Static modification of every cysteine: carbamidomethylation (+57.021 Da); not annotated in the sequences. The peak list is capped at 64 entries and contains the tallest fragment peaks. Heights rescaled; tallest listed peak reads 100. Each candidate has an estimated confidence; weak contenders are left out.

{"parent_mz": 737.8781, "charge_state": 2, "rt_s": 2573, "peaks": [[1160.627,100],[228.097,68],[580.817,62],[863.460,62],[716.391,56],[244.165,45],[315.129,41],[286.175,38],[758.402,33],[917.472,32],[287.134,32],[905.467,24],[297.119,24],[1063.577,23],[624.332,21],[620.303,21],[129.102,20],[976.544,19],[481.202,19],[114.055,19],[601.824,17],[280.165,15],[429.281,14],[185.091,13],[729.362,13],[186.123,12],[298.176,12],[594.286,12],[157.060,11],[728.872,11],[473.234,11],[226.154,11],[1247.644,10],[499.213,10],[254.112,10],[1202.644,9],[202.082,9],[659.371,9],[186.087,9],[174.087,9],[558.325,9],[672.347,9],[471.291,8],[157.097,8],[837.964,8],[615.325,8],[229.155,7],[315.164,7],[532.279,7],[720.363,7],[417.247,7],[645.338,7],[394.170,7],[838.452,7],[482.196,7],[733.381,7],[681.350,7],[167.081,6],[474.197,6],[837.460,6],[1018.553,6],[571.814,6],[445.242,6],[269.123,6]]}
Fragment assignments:
y2 +PK 244.165
y4 +GK 429.281
y5 +E 558.325
y6 +T 659.371
y7 +G 716.391
y8 +F 863.460
y9 +L 976.544
y10 +S 1063.577
y11 +P 1160.627
y11++ 580.817
y12++ +S 624.332
y13++ +N 681.350
b1 +(+42.01)-A 114.055
b2 +N 228.097
b3 +S 315.129
b5 +PS 499.213
y1-H2O 129.102
y2-H2O 226.154
y11-H2O++ 571.814
y12-H2O++ 615.325
y13-H2O++ 672.347
b3-H2O 297.119
b4-H2O 394.170
b5-H2O 481.202
b6-H2O 594.286
a3 287.134
parent-H2O++ 728.872
parent-NH3++ 729.362
int(SP-CO) 157.097
int(SP-H2O) 167.081
int(NS-CO) 174.087
int(SP) 185.091
int(GK) 186.123
int(NS) 202.082
int(PSL-H2O) 280.165
int(PSL) 298.176
int(EGK) 315.164
int(PSLF) 445.242
Putative IDs: {"(+42.01)-ANSPSLFGTEGKPK": "very high"}
Modified residues: acetylation on the N-terminus; Molecular formula: C65H103N17O22; Mass error: -3.2 ppm; Backbone bonds with an ion: 11 of 13; Protein match: SH3 domain-containing kinase-binding protein 1 (SH3KBP1, Q96B97); Location: 585-598; Protein's organism: Homo sapiens; Order not fixed by the main ion series: G11-K12, P13-K14

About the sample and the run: Sample from Homo sapiens. Digestion was done with trypsin. Fragmentation was carried out by HCD.